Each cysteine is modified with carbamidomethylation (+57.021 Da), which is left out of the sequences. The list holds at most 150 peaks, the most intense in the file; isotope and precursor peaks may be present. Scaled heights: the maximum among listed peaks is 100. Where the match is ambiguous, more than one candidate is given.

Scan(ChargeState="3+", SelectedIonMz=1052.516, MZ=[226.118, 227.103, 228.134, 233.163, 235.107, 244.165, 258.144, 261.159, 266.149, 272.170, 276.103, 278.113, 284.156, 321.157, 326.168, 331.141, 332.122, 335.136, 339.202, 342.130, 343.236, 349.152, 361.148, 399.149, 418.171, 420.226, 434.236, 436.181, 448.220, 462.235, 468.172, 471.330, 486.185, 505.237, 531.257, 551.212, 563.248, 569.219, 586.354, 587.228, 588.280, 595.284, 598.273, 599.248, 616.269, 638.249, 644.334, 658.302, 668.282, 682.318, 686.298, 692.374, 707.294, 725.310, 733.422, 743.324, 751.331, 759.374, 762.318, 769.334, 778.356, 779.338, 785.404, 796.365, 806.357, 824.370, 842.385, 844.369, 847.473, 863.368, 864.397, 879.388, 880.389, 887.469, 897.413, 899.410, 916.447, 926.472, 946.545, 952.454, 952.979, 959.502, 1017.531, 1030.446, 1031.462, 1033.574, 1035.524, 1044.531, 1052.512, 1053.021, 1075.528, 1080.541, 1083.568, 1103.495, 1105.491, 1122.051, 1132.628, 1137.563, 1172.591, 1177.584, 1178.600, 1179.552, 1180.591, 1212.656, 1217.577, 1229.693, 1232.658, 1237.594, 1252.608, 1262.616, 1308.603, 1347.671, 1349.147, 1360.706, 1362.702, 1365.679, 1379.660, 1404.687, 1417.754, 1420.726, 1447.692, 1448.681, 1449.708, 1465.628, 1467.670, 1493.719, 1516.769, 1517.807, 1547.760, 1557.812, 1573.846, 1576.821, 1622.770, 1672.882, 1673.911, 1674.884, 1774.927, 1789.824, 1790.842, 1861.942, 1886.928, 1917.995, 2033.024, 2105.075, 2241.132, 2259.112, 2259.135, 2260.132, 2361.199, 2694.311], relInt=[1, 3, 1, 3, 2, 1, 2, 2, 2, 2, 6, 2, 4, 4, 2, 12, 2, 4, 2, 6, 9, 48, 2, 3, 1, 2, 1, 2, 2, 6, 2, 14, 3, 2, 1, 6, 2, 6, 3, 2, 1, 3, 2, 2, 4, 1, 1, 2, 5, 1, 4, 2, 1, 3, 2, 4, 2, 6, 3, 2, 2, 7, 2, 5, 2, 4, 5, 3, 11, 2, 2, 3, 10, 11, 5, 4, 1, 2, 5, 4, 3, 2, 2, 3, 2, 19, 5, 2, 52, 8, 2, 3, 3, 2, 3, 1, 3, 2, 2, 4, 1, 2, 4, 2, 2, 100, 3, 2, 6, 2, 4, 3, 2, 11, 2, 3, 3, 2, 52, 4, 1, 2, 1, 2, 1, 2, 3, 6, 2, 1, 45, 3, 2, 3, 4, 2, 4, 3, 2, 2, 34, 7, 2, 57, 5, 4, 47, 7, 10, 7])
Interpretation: NSFIGNYTPEDGSTVGVGMPVSVNFDKPVK
Est. probability: 99%
PTMs: none
Intensity explained: 62%
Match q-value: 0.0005
Organism: Streptomyces rimosus
Neutral mass: 3154.526 Da
Ions assigned: 343.236 -> y3; 471.330 -> y4; 586.354 -> y5; 733.422 -> y6; 847.473 -> y7; 946.545 -> y8; 1033.574 -> y9; 1132.628 -> y10; 1229.693 -> y11; 1360.706 -> y12; 1417.754 -> y13; 1573.846 -> y15; 1672.882 -> y16; 887.469 -> y17++; 1917.995 -> y19; 959.502 -> y19++; 2033.024 -> y20; 2259.135 -> y22; 1180.591 -> y23++; 2694.311 -> y26; 1347.671 -> y26++; 349.152 -> b3; 462.235 -> b4; 796.365 -> b7; 897.413 -> b8; 1212.656 -> y11-NH3; 2241.132 -> y22-H2O; 331.141 -> b3-H2O; 332.122 -> b3-NH3; 616.269 -> b6-NH3; 778.356 -> b7-H2O; 779.338 -> b7-NH3; 879.388 -> b8-H2O; 880.389 -> b8-NH3; 1105.491 -> b10-H2O; 1465.628 -> b14-H2O; 321.157 -> a3; 1052.512 -> parent+++; 227.103 -> PE internal; 233.163 -> FI-CO internal; 235.107 -> SF internal; 258.144 -> TVG internal; 261.159 -> FI internal; 278.113 -> NY internal; 335.136 -> GNY internal; 342.130 -> PED internal; 399.149 -> PEDG internal; 436.181 -> GNYT internal; 448.220 -> IGNY internal; 486.185 -> PEDGS internal; 587.228 -> PEDGST internal; 2260.132 -> y22 isotope

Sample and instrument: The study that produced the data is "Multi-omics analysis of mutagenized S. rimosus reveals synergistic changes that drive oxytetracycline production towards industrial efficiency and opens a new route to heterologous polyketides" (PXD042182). Species sampled: Streptomyces rimosus subsp. rimosus. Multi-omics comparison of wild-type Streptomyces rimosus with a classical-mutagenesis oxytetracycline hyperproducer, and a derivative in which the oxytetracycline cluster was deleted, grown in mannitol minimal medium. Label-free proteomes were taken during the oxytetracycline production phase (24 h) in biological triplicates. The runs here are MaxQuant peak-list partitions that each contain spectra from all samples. Sample conditions: material: cells. The digest was prepared with trypsin. Instrument | Q Exactive HF. Multiply charged fragments may be listed at their singly charged m/z, since the data were charge-deconvoluted.